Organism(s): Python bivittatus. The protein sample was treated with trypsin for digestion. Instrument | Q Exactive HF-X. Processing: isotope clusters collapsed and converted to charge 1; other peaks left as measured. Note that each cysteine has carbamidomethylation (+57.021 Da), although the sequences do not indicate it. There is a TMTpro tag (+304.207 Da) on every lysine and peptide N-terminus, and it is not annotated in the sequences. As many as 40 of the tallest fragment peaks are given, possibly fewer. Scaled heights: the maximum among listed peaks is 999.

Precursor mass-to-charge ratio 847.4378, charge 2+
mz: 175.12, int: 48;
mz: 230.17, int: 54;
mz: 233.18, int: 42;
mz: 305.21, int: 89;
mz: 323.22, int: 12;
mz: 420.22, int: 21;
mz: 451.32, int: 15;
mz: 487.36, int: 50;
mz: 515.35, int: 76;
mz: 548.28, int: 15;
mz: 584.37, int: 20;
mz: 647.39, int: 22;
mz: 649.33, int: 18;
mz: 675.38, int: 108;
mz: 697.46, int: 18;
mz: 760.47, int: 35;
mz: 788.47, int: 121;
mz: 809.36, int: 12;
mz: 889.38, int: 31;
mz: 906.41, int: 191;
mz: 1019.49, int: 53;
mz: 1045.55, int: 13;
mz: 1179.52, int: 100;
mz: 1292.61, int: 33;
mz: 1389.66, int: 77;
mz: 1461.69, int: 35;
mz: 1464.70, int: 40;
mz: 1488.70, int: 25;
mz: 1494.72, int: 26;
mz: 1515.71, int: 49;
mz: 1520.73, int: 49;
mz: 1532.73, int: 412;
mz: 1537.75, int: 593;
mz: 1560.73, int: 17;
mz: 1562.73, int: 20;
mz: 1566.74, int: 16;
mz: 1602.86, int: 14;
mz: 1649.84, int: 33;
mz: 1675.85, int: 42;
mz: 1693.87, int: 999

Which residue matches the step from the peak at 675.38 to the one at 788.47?
A difference of 113.09 is observed; it matches leucine or isoleucine (L/I), residue mass 113.08.

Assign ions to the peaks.
175.12 -> y1; 305.21 -> whole tag; 420.22 -> y4; 487.36 -> a2; 515.35 -> b2; 548.28 -> y5; 647.39 -> a3; 649.33 -> y6; 675.38 -> b3; 760.47 -> a4; 788.47 -> b4; 809.36 -> y7; 889.38 -> y8-NH3; 906.41 -> y8; 1019.49 -> y9; 1045.55 -> b6; 1179.52 -> y10; 1292.61 -> y11; 1693.87 -> p

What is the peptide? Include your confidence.
PICLPCTQGTSR (confidence 99%)

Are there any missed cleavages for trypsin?
No site was missed.

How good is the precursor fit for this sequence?
The mass error is -0.1 ppm, as the calculated m/z is 847.4379.

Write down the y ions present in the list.
y1, y4, y5, y6, y7, y8, y9, y10 and y11.